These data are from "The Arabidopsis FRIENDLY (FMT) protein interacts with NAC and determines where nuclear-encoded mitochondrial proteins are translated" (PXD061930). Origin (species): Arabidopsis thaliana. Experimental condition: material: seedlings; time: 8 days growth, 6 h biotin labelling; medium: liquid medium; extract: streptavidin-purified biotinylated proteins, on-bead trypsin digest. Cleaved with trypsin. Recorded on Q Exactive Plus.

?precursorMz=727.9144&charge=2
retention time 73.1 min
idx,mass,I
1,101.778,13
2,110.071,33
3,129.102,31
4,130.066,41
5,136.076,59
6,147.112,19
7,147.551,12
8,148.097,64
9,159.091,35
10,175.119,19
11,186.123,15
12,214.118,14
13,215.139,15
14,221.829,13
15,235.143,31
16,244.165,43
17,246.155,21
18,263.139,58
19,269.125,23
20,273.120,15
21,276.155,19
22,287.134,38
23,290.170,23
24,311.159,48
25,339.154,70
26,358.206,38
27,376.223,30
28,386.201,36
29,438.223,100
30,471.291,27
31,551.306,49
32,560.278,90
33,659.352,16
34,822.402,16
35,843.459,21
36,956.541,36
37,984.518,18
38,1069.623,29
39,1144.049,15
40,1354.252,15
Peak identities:
y1-H2O 129.102
y1 147.112
y2 244.165
b3-H2O 269.125
b3 287.134
y3 358.206
b4 386.201
y4 471.291
y7 843.459
y8 956.541
b9 984.518
y9 1069.623
Candidates: {"ATNVLLDKELNPK": 0.99}
Modified residues: none
Formula: C64H111N17O21
Theoretical neutral mass: 1453.8140 Da
Backbone bonds with an ion: 8 of 12
Residues the ladder does not order: A1-N3, D7-E9